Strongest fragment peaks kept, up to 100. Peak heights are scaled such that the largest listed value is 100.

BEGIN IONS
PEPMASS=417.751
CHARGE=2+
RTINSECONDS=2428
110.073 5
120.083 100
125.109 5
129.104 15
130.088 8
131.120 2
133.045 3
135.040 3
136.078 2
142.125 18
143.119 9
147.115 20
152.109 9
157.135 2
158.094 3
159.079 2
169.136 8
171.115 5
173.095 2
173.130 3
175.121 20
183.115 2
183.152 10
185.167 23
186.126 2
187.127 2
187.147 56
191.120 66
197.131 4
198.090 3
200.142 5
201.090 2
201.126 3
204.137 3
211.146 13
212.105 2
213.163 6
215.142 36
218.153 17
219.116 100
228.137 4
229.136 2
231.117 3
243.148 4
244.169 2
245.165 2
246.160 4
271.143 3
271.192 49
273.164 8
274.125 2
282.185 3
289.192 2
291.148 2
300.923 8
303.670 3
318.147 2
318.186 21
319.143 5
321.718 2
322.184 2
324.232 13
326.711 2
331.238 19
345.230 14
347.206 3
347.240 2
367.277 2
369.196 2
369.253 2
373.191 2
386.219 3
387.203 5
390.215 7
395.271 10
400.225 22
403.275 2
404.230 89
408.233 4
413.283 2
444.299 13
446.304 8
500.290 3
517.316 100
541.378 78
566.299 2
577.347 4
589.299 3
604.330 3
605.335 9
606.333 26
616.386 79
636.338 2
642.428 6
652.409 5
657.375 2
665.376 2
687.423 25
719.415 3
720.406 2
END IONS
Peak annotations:
120.083  immonium F
143.119  int AV-CO
158.094  y_1-NH3
159.079  int GT
171.115  int AV
173.095  int TA
175.121  y_1
185.167  int VI-CO
191.120  a_2
213.163  int VI
219.116  b_2
246.160  y_2
318.186  b_3
347.206  y_3
386.219  y_4-H2O
387.203  y_4-NH3
404.230  y_4
500.290  y_5-NH3
517.316  y_5
616.386  y_6
687.423  y_7
Candidates, best first:
  FAVIGTAR (0.99)
Backbone bonds with an ion: 7 of 7
Order taken from the database: none

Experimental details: Recorded for this sample: material: bacterial cells; medium: meat simulation medium; time: exponential growth phase. Cleavage enzyme: trypsin. Spectra were recorded on Q Exactive HF-X using HCD fragmentation.